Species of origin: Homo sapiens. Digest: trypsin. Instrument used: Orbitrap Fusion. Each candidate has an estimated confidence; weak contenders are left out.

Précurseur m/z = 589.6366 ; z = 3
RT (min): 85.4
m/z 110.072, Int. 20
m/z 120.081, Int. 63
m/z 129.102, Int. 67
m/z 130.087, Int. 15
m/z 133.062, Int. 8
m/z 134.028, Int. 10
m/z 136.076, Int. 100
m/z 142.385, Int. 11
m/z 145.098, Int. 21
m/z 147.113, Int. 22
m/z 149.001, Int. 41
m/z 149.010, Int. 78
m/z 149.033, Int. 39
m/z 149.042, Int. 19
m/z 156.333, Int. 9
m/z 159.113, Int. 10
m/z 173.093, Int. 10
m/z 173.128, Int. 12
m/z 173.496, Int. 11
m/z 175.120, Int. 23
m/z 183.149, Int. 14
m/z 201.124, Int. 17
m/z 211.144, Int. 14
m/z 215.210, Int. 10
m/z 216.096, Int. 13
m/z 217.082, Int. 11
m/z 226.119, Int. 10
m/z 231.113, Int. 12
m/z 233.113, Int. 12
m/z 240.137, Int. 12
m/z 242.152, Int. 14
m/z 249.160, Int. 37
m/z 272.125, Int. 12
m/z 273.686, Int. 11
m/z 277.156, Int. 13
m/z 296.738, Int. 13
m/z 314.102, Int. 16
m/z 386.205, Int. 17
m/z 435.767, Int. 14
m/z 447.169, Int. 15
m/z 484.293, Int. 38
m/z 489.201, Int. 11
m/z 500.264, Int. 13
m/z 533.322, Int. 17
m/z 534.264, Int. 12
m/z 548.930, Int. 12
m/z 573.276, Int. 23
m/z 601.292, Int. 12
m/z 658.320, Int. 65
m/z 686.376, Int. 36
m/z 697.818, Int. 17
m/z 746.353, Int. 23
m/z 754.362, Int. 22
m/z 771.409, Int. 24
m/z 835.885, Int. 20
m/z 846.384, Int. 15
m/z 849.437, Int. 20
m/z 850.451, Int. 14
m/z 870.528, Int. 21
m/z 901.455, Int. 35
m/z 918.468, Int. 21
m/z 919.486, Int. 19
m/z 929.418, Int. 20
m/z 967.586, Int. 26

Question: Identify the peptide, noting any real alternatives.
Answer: LKDSELYFLGTDTHK
How sure: secure, 99%

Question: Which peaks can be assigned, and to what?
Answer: y1 at 147.11 | y5 at 601.29 | y6 at 658.32 | y7 at 771.41 | y7++ at 386.21 | y8 at 918.47 | b6 at 686.38 | b7 at 849.44 | y1-H2O at 129.10 | y1-NH3 at 130.09 | y7-NH3 at 754.36 | y8-NH3 at 901.46 | immonium H at 110.07 | immonium F at 120.08 | immonium Y at 136.08